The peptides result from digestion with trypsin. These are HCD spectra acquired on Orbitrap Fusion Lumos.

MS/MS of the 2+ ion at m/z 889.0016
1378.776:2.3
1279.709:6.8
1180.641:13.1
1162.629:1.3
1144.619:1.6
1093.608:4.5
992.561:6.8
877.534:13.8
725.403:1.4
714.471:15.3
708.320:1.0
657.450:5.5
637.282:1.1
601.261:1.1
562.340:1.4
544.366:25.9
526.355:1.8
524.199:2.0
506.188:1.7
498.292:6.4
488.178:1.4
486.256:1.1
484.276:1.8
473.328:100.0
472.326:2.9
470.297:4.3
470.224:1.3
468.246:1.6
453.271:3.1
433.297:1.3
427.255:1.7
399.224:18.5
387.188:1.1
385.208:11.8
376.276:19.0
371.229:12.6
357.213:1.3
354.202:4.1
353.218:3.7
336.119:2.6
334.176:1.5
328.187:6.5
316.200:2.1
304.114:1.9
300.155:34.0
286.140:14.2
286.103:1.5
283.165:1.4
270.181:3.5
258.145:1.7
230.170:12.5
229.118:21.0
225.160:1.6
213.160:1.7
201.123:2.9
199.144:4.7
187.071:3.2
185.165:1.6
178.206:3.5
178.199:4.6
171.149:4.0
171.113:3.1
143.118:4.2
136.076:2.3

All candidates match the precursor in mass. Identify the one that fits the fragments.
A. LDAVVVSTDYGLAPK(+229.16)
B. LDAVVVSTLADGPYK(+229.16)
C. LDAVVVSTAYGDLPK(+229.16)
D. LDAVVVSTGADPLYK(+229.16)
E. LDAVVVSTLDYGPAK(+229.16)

Best fit: A

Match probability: 99%
Peak assignments: 136.076 (imm. Y) | 143.118 (internal AV-CO) | 171.113 (internal AV) | 171.149 (internal VV-CO) | 187.071 (internal DA) | 199.144 (internal VV) | 201.123 (a2+) | 229.118 (b2+) | 230.170 (intact tag) | 270.181 (internal AVV) | 286.103 (internal STD-H2O) | 286.140 (internal DAV) | 300.155 (b3+) | 304.114 (internal STD) | 334.176 (internal YGL) | 336.119 (internal DYG) | 371.229 (a4+) | 376.276 (y1+) | 385.208 (internal DAVV) | 399.224 (b4+) | 470.297 (a5+) | 473.328 (y2+) | 498.292 (b5+) | 526.355 (y3-H2O+) | 544.366 (y3+) | 657.450 (y4+) | 714.471 (y5+) | 877.534 (y6+) | 992.561 (y7+) | 1093.608 (y8+) | 1162.629 (y9-H2O+) | 1180.641 (y9+) | 1279.709 (y10+) | 1378.776 (y11+)